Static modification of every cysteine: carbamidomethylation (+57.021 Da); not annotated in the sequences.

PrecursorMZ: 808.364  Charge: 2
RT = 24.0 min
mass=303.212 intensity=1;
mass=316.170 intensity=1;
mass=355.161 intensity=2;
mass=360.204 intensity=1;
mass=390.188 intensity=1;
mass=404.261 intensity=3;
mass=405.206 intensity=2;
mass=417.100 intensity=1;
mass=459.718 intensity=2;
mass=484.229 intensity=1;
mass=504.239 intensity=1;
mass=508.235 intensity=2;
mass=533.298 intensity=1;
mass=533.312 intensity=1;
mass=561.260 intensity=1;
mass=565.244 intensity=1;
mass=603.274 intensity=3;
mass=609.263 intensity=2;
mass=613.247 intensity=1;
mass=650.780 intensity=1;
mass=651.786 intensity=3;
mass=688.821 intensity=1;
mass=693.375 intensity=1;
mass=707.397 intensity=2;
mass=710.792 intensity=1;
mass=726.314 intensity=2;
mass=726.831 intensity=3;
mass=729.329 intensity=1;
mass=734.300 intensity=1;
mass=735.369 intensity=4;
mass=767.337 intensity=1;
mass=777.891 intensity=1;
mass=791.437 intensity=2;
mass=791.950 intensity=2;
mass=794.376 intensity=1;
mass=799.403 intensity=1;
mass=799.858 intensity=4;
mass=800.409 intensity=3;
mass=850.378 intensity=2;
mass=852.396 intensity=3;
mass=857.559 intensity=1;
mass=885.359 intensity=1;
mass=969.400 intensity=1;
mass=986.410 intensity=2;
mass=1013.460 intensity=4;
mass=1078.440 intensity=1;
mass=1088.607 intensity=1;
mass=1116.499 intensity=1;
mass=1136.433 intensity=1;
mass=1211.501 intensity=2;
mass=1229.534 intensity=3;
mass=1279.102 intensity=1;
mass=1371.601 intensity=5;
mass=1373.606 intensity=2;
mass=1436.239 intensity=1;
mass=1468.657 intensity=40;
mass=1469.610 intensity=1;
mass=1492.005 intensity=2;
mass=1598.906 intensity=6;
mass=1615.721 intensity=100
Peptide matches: {"FPAADTYDSDETRK": "99%"}
Calculated mass: 1614.7162 Da | Explained intensity: 73% | Backbone bonds with an ion: 11 of 13 | Precursor neutral mass: 1614.713 Da
Peak labels:
mass=303.212 intensity=1 ion=y2;
mass=316.170 intensity=1 ion=b3;
mass=355.161 intensity=2 ion=internal PAAD;
mass=360.204 intensity=1 ion=unknown;
mass=390.188 intensity=1 ion=unknown;
mass=404.261 intensity=3 ion=y3;
mass=405.206 intensity=2 ion=unknown;
mass=417.100 intensity=1 ion=unknown;
mass=459.718 intensity=2 ion=unknown;
mass=484.229 intensity=1 ion=b5-18;
mass=504.239 intensity=1 ion=unknown;
mass=508.235 intensity=2 ion=unknown;
mass=533.298 intensity=1 ion=y4;
mass=533.312 intensity=1 ion=unknown;
mass=561.260 intensity=1 ion=unknown;
mass=565.244 intensity=1 ion=unknown;
mass=603.274 intensity=3 ion=b6;
mass=609.263 intensity=2 ion=unknown;
mass=613.247 intensity=1 ion=unknown;
mass=650.780 intensity=1 ion=y11(2+);
mass=651.786 intensity=3 ion=unknown;
mass=688.821 intensity=1 ion=unknown;
mass=693.375 intensity=1 ion=unknown;
mass=707.397 intensity=2 ion=unknown;
mass=710.792 intensity=1 ion=unknown;
mass=726.314 intensity=2 ion=b13-18(2+);
mass=726.831 intensity=3 ion=unknown;
mass=729.329 intensity=1 ion=unknown;
mass=734.300 intensity=1 ion=unknown;
mass=735.369 intensity=4 ion=y6;
mass=767.337 intensity=1 ion=unknown;
mass=777.891 intensity=1 ion=unknown;
mass=791.437 intensity=2 ion=unknown;
mass=791.950 intensity=2 ion=unknown;
mass=794.376 intensity=1 ion=unknown;
mass=799.403 intensity=1 ion=unknown;
mass=799.858 intensity=4 ion=prec-17(2+);
mass=800.409 intensity=3 ion=unknown;
mass=850.378 intensity=2 ion=y7;
mass=852.396 intensity=3 ion=unknown;
mass=857.559 intensity=1 ion=unknown;
mass=885.359 intensity=1 ion=unknown;
mass=969.400 intensity=1 ion=unknown;
mass=986.410 intensity=2 ion=unknown;
mass=1013.460 intensity=4 ion=y8;
mass=1078.440 intensity=1 ion=unknown;
mass=1088.607 intensity=1 ion=unknown;
mass=1116.499 intensity=1 ion=unknown;
mass=1136.433 intensity=1 ion=unknown;
mass=1211.501 intensity=2 ion=y10-18;
mass=1229.534 intensity=3 ion=y10;
mass=1279.102 intensity=1 ion=unknown;
mass=1371.601 intensity=5 ion=y12;
mass=1373.606 intensity=2 ion=unknown;
mass=1436.239 intensity=1 ion=unknown;
mass=1468.657 intensity=40 ion=y13;
mass=1469.610 intensity=1 ion=b13;
mass=1492.005 intensity=2 ion=unknown;
mass=1598.906 intensity=6 ion=unknown;
mass=1615.721 intensity=100 ion=prec

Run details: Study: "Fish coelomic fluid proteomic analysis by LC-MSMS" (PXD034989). Cleavage enzyme: trypsin. Instrument | timsTOF Pro.